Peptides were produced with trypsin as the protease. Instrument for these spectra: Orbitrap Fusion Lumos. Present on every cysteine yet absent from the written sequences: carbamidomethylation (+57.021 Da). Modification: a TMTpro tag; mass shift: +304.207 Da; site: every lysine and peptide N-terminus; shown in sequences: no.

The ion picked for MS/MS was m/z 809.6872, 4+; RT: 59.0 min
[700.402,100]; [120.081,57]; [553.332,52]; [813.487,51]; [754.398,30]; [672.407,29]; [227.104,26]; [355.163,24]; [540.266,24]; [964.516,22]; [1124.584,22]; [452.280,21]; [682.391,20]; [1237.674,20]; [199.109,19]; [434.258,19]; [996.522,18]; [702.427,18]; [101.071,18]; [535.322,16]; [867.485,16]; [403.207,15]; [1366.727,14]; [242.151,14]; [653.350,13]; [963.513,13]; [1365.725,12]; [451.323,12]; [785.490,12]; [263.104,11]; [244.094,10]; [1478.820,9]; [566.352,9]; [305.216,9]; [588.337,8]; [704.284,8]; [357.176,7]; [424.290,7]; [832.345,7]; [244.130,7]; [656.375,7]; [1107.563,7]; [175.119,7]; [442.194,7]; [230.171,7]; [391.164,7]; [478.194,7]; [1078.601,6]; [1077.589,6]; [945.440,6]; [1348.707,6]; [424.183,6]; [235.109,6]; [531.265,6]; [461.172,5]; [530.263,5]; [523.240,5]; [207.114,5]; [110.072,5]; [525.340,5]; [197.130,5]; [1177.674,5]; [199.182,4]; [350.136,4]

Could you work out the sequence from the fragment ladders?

Precursor: m/z 809.6872; charge: 4+; neutral mass: 3234.720 Da.

The y series goes from the C-terminus, and its starting value is water plus a proton (19.018):
y1 175.119: +156.101 = R
y3 403.207: +228.088 = possibly M + P, or N + N
y4 540.266: +137.059 = H
y5 653.350: +113.084 = L/I
y6 754.398: +101.048 = T
y7 867.485: +113.087 = L/I
y8 996.522: +129.037 = E
y9 1124.584: +128.062 = Q
y10 1237.674: +113.090 = L/I
y11 1365.725: +128.051 = Q
y12 1478.820: +113.095 = L/I
Remaining mass between the last y ion and MH+: 1756.91 = an unassigned stretch

The b-ion series, read from the N-terminus, with a start of 1.007 (one proton):
b1 452.280: +451.273 = F with the terminal +304.21
b2 553.332: +101.052 = T
b3 700.402: +147.070 = F
b4 813.487: +113.085 = L/I

Across the two ladders, b 813.487 to the complement of y 1478.820: 944.43 = an unassigned stretch

Result: FTFL[944.43]LQLQELTLH[228.088]R, incomplete where a mass is shown. Each L may be isoleucine.

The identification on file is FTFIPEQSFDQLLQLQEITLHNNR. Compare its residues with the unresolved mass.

- PEQSFDQL: calculated 944.424, observed 944.43
- NN: calculated 228.086, observed 228.088
Peptide mass: 3234.700 Da (calculated).

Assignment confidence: very strong
Peak identities: b3 (700.40) | imm. F (120.08) | b2 (553.33) | b4 (813.49) | y6 (754.40) | a3 (672.41) | internal PE (227.10) | internal PEQ (355.16) | y4 (540.27) | y9 (1124.58) | b1 (452.28) | b3-H2O (682.39) | y10 (1237.67) | internal PE-CO (199.11) | y8 (996.52) | imm. Q (101.07) | b2-H2O (535.32) | y7 (867.49) | y3 (403.21) | y11 iso1 (1366.73) | internal QL (242.15) | y5 (653.35) | y11 (1365.73) | a4 (785.49) | internal FD (263.10) | internal DQ (244.09) | y12 (1478.82) | whole tag (305.22) | internal DQL (357.18) | a1 (424.29) | y9-NH3 (1107.56) | y1 (175.12) | internal PEQS (442.19) | internal FDQ (391.16) | internal QSFD (478.19) | y11-NH3 (1348.71) | internal SF (235.11) | y4-NH3 (523.24) | internal SF-CO (207.11) | imm. H (110.07) | a2 (525.34) | internal SFD (350.14)